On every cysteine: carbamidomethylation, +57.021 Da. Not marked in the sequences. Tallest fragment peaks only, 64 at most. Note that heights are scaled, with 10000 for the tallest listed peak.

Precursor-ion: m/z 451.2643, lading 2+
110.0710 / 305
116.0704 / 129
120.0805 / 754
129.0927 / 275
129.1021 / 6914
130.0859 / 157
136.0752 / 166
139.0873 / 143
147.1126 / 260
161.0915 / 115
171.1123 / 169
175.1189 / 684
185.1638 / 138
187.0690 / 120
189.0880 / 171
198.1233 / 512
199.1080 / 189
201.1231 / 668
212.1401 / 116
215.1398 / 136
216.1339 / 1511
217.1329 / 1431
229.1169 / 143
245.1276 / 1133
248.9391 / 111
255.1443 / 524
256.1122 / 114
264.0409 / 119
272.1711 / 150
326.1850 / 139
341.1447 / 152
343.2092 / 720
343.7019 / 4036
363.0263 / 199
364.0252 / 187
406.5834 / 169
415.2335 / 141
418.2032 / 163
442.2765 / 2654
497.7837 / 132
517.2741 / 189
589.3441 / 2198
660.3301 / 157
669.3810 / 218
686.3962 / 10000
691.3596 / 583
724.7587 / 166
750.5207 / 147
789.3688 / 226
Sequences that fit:
1. SKPFVAPR (prob. 99%)
Explained intensity: 67%
Bonds covered: 6 of 7
Protein: HEAT repeat-containing protein 5B (HEATR5B, Q9P2D3)
Residues: 1237-1244
Protein's organism: Homo sapiens
Peak labels: y1 175.1189, y2 272.1711, y3 343.2092, y4 442.2765, y5 589.3441, y6 686.3962, y6²⁺ 343.7019, b2 216.1339, y2-NH3 255.1443, y3-NH3 326.1850, b2-H2O 198.1233, b2-NH3 199.1080, int VA 171.1123, int PF-CO 217.1329, int PF 245.1276, int PFVA 415.2335, immonium F 120.0805

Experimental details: Sample from Homo sapiens. The enzyme used for digestion was trypsin. Frag. method: HCD.